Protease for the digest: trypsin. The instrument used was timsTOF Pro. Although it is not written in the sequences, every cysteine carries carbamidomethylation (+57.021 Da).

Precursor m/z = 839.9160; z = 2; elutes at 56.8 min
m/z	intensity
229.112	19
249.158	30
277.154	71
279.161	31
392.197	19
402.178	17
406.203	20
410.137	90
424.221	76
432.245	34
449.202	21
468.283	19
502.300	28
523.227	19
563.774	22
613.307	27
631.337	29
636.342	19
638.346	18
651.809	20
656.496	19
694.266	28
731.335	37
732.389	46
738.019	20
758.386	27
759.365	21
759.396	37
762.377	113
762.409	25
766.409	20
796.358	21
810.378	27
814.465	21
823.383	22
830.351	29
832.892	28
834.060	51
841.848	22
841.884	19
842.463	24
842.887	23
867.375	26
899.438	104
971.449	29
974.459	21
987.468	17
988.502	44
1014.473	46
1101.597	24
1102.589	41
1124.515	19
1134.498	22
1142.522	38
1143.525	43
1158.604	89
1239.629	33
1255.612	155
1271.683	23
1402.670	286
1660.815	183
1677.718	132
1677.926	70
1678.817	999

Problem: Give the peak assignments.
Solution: 432.245 -> y4 | 762.377 -> y7 | 899.438 -> y8 | 1142.522 -> y10 | 1255.612 -> y11 | 1402.670 -> y12 | 758.386 -> y13^2 | 277.154 -> b2 | 424.221 -> b3 | 974.459 -> b8 | 1134.498 -> b9 | 731.335 -> b12^2 | 1124.515 -> y10-H2O | 249.158 -> a2 | 1678.817 -> precursor | 1143.525 -> y10 iso1

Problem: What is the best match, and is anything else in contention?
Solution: YLFIENHGCLVDAK
Probability correct: 0.99

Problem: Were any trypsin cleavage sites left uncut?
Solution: Missed cleavages: none.